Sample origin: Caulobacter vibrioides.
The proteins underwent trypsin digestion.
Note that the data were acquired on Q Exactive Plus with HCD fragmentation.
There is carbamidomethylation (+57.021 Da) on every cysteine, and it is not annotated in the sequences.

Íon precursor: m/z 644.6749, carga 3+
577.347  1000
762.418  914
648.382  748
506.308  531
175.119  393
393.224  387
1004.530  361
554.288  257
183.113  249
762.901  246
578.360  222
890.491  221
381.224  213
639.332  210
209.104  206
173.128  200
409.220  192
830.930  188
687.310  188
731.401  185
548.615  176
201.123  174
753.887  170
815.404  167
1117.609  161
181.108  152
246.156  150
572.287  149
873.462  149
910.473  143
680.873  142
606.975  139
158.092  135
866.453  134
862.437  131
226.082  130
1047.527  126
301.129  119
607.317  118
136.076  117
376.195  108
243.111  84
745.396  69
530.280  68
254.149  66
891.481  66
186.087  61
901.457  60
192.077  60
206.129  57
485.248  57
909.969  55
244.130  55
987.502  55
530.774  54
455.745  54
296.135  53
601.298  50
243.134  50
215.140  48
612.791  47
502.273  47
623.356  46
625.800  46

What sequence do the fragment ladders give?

The uncharged mass of the precursor at m/z 644.6749 (3+) is 1931.003 Da.

The y ladder begins at 19.018 (water plus a proton) and is read from the C-terminus:
y1 175.119: +156.101 = R
y2 246.156: +71.037 = A
y3 393.224: +147.068 = F
y4 506.308: +113.084 = L/I
y5 577.347: +71.039 = A
y6 648.382: +71.035 = A
y7 762.418: +114.036 = N
y8 890.491: +128.073 = Q
y9 1004.530: +114.039 = N
y10 1117.609: +113.079 = L/I
Difference between MH+ and the last y ion: 814.40 = a gap, not read here

Reading from the N-terminal end, the b series starts at a proton (1.007):
b2 201.123: +200.116 = a gap consistent with L/I + S, or T + V
b4 409.220: +208.097 = a gap consistent with A + H
b5 572.287: +163.067 = Y
b6 687.310: +115.023 = D
b7 815.404: +128.094 = K

The steps fix [200.116 Da][208.097 Da]YDKLNQNAALFAR, where a mass stands for residues that they leave open. Read L as L or I.

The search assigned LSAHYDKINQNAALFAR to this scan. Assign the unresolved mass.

200.116 = LS (calculated 200.116)
208.097 = AH (calculated 208.096)
Whole peptide: calculated 1931.001 Da, measured 1931.003.

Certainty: 0.99
Fragment annotation:
- 577.347: y5
- 762.418: y7
- 648.382: y6
- 506.308: y4
- 175.119: y1
- 393.224: y3
- 1004.530: y9
- 554.288: y14^3+
- 183.113: b2-H2O
- 890.491: y8
- 381.224: a4
- 209.104: internal-AH
- 173.128: a2
- 409.220: b4
- 830.930: y14^2+
- 687.310: b6
- 201.123: b2
- 753.887: y13-NH3^2+
- 815.404: b7
- 1117.609: y10
- 181.108: internal-AH-CO
- 246.156: y2
- 572.287: b5
- 873.462: y8-NH3
- 910.473: b8-H2O
- 680.873: y12^2+
- 158.092: y1-NH3
- 866.453: y15^2+
- 301.129: internal-HY
- 136.076: imm Y
- 376.195: y3-NH3
- 745.396: y7-NH3
- 254.149: b3-H2O
- 186.087: internal-NA
- 901.457: y16-NH3^2+
- 909.969: y16^2+
- 244.130: internal-DK
- 987.502: y9-NH3
- 455.745: b8-H2O^2+
- 296.135: internal-SAH
- 623.356: y11^2+